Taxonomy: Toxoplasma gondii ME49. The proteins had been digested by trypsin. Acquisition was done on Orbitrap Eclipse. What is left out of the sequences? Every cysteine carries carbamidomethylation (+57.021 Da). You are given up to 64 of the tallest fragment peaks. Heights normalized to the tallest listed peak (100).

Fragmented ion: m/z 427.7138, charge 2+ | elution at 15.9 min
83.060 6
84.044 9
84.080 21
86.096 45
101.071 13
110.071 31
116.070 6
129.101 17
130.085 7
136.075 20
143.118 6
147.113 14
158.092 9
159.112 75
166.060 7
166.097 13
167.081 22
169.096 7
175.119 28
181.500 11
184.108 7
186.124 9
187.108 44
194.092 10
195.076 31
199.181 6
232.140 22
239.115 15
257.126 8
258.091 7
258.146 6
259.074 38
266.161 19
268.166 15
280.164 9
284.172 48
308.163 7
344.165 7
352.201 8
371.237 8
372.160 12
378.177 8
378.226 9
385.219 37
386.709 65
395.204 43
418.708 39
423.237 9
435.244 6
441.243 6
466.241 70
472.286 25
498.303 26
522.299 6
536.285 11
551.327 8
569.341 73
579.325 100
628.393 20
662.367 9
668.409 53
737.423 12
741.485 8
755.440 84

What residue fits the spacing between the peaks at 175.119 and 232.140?
With a residue mass of 57.021, glycine (G) matches the gap of 57.021.

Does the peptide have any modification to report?
Yes. To be listed: oxidation on M2.

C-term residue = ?
Residue: arginine (R).

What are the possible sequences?
QM(ox)LAYGR
Probability correct: 99%

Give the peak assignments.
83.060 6 ?
84.044 9 immonium Q-NH3
84.080 21 ?
86.096 45 immonium L/I
101.071 13 a1
110.071 31 ?
116.070 6 ?
129.101 17 ?
130.085 7 ?
136.075 20 immonium Y
143.118 6 ?
147.113 14 ?
158.092 9 y1-NH3
159.112 75 ?
166.060 7 ?
166.097 13 ?
167.081 22 ?
169.096 7 ?
175.119 28 y1
181.500 11 ?
184.108 7 ?
186.124 9 ?
187.108 44 ?
194.092 10 ?
195.076 31 ?
199.181 6 ?
232.140 22 y2
239.115 15 ?
257.126 8 ?
258.091 7 b2-H2O
258.146 6 ?
259.074 38 b2-NH3
266.161 19 ?
268.166 15 ?
280.164 9 ?
284.172 48 ?
308.163 7 ?
344.165 7 ?
352.201 8 ?
371.237 8 ?
372.160 12 b3-NH3
378.177 8 y3-NH3
378.226 9 ?
385.219 37 ?
386.709 65 ?
395.204 43 y3
418.708 39 precursor-H2O++
423.237 9 ?
435.244 6 ?
441.243 6 ?
466.241 70 y4
472.286 25 ?
498.303 26 ?
522.299 6 ?
536.285 11 ?
551.327 8 ?
569.341 73 ?
579.325 100 y5
628.393 20 ?
662.367 9 y6-CH4SO
668.409 53 ?
737.423 12 ?
741.485 8 ?
755.440 84 ?
Further peaks fit a co-eluting peptide: VSVALTHK [z=2] - y1 (147.113) | b2 (187.108) | y2 (284.172) | y3 (385.219) | y4 (498.303) | y5 (569.341) | y6 (668.409) | y7 (755.440)